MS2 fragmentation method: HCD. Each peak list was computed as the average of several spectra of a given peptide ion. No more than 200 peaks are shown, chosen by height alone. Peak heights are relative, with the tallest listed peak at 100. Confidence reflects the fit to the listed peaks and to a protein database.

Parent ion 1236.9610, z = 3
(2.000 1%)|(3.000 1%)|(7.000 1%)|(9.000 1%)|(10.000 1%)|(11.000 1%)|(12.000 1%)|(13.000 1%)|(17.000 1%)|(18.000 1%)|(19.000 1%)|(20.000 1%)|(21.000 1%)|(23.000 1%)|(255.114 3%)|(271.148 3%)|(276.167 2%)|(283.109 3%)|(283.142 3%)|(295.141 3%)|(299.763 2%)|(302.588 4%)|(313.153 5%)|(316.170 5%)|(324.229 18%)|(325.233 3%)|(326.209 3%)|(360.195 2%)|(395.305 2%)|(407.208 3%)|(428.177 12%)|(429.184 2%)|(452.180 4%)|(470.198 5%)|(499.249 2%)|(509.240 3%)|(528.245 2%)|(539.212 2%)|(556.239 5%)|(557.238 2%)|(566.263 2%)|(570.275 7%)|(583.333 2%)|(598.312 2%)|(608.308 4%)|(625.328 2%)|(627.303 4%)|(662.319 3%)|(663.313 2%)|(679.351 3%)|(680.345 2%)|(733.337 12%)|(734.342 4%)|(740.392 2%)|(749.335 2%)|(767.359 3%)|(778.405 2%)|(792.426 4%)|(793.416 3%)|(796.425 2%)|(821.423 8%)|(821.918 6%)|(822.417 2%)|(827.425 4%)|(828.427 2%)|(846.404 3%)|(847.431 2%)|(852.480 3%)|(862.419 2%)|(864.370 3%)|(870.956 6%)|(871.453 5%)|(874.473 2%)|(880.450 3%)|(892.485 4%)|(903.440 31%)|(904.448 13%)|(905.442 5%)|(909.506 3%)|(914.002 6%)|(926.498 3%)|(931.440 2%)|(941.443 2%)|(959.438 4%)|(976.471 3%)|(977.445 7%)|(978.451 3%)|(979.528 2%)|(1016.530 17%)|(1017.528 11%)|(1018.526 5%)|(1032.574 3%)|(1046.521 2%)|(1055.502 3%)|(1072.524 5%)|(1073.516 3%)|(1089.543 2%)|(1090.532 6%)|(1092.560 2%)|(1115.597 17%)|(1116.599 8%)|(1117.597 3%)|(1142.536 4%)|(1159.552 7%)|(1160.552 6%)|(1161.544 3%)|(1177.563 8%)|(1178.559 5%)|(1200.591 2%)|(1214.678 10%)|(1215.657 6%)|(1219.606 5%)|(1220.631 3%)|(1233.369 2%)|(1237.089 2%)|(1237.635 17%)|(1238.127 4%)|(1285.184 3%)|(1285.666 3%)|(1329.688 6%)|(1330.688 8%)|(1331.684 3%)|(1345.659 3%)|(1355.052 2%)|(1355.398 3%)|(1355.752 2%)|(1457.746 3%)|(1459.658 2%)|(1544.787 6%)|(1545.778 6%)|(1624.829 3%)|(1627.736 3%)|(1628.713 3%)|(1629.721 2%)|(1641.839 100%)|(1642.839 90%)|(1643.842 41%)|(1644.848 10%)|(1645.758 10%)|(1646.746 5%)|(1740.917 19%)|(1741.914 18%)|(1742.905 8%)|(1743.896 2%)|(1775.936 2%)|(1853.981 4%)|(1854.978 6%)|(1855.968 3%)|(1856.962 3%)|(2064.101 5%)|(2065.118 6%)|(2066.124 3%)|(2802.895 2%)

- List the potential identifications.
  ALMMSTNN(deam)ILSPANGEPIIVPSQDVVLGLYYMTR (confidence 90%); ALMMSTN(deam)NILSPANGEPIIVPSQDVVLGLYYMTR (confidence 5%)

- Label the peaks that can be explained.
  276.167 y2
283.142 internal-PAN
295.141 internal-PSQ-H2O
313.153 internal-PSQ
316.170 b3
324.229 internal-PII
325.233 internal-PII isotope
407.208 y3
428.177 internal-PSQD
429.184 internal-PSQD isotope
566.263 internal-PANGEP
570.275 y4
733.337 y5
734.342 y5 isotope
749.335 b7
821.423 y14++
821.918 y14++ isotope
822.417 y14++ 2nd isotope
864.370 b8
870.956 y15++
871.453 y15++ isotope
903.440 y7
904.448 y7 isotope
905.442 y7 2nd isotope
959.438 b9-H2O
977.445 b9
978.451 b9 isotope
1016.530 y8
1017.528 y8 isotope
1018.526 y8 2nd isotope
1032.574 y18++
1072.524 b10-H2O
1073.516 b10-H2O isotope
1090.532 b10
1115.597 y9
1116.599 y9 isotope
1117.597 y9 2nd isotope
1159.552 b11-H2O
1160.552 b11-H2O isotope
1161.544 b11-H2O 2nd isotope
1177.563 b11
1178.559 b11 isotope
1214.678 y10
1329.688 y11
1330.688 y11 isotope
1331.684 y11 2nd isotope
1345.659 b13
1457.746 y12
1544.787 y13
1545.778 y13 isotope
1624.829 y14-NH3
1627.736 b16-H2O
1628.713 b16-NH3
1629.721 b16-NH3 isotope
1641.839 y14
1642.839 y14 isotope
1643.842 y14 2nd isotope
1644.848 y14 3rd isotope
1645.758 b16
1646.746 b16 isotope
1740.917 y15
1741.914 y15 isotope
1742.905 y15 2nd isotope
1743.896 y15 3rd isotope
1853.981 y16
1854.978 y16 isotope
1855.968 y16 2nd isotope
1856.962 y16 3rd isotope
2064.101 y18
2065.118 y18 isotope
2066.124 y18 2nd isotope

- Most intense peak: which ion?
  m/z 1641.839 is y14: the last 14 residues (PSQDVVLGLYYMTR), charge 1+.